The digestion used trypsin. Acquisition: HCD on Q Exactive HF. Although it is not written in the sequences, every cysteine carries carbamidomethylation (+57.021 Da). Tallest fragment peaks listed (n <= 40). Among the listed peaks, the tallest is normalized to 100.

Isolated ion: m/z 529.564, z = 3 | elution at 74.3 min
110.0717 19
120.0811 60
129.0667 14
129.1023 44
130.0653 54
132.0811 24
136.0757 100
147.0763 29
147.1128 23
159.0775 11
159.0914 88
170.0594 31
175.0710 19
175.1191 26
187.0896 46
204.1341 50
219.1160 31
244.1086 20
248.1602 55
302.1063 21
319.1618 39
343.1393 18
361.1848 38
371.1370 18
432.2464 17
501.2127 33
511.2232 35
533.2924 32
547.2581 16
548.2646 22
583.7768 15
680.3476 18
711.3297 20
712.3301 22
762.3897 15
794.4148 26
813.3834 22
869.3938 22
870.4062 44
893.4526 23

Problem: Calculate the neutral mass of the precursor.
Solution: Neutral mass: 1585.670 Da; formula: (m/z − 1.00728) × 3.

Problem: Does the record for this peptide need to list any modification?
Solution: No, none.

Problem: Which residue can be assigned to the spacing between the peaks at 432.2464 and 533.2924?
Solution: Here the gap is 101.0460, a match for threonine (T) with its residue mass of 101.0477.

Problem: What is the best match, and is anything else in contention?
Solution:
- SSDMHFDSFTIDGK | 99%

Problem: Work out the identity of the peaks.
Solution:
* 147.1128 = y1+ +K
* 204.1341 = y2+ +G
* 319.1618 = y3+ +D
* 432.2464 = y4+ +I
* 533.2924 = y5+ +T
* 583.7768 = y10++
* 175.0710 = b2+ +SS
* 129.1023 = y1-H2O+
* 147.0763 = a2+
* 110.0717 = immonium H
* 120.0811 = immonium F

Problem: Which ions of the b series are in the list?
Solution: b2.